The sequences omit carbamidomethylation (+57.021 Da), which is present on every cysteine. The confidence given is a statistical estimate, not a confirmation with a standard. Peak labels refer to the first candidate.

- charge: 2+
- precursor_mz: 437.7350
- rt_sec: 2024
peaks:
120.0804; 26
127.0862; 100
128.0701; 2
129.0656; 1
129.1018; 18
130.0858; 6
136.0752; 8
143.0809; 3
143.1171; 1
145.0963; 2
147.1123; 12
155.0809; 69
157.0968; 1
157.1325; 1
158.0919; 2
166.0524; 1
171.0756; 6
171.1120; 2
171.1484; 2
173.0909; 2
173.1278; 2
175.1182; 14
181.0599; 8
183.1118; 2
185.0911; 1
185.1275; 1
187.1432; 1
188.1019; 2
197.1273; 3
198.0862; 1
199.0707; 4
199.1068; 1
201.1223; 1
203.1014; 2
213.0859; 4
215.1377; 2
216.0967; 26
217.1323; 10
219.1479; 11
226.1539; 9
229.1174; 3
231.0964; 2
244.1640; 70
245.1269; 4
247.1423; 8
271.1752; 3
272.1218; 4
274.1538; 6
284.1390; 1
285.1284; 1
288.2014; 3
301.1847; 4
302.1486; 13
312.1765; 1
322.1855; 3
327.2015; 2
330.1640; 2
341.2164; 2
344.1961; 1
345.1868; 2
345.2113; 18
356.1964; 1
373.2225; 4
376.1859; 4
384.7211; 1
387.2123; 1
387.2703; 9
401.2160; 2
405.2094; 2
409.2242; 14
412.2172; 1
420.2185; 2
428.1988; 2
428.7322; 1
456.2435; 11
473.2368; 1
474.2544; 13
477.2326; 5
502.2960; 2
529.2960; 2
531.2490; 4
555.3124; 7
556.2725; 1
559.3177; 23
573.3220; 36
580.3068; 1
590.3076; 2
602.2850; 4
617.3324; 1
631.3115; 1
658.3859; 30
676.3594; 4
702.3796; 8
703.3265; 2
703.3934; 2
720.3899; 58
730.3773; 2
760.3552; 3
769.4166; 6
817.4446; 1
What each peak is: y1 = 147.1123; y2 = 244.1640; y3 = 345.2113; y4 = 474.2544; y5 = 573.3220; y6 = 720.3899; y7 = 817.4446; y7^2+ = 409.2242; b2 = 155.0809; b3 = 302.1486; b4 = 401.2160; b6 = 631.3115; y1-H2O = 129.1018; y1-NH3 = 130.0858; y2-H2O = 226.1539; y3-H2O = 327.2015; y4-H2O = 456.2435; y4-NH3^2+ = 229.1174; y5-H2O = 555.3124; y6-H2O = 702.3796; b3-H2O = 284.1390; a2 = 127.0862; a3 = 274.1538; a4 = 373.2225; p-H2O^2+ = 428.7322; internal TP-CO = 171.1120; internal TP = 199.1068; internal ET-CO = 203.1014; internal ET-H2O = 213.0859; internal PF-CO = 217.1323; internal FV-CO = 219.1479; internal ET = 231.0964; internal PF = 245.1269; internal FV = 247.1423; internal VET = 330.1640; internal PFV = 344.1961; internal FVE = 376.1859; internal PFVE = 473.2368; internal FVET = 477.2326; imm. F = 120.0804
Plausible peptides:
1. GPFVETPK (almost certain)
Modifications: none
Calculated mass: 873.4596 Da
Error: -4.8 ppm
From protein: Titin (Ttn, A2ASS6)
Position in protein: 19181-19188
Organism: Mus musculus
Observed mass: 873.455 Da
Residues whose order the peaks leave open: none

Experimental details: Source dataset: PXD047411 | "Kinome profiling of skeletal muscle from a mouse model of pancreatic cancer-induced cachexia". The biological source of the sample is Mus musculus. Sample conditions: strain: C57BL/6J; material: quadriceps muscle; extract: multiplexed kinase inhibitor bead enrichment. The sample was digested using trypsin. Spectra were acquired by HCD fragmentation; the instrument was Q Exactive HF.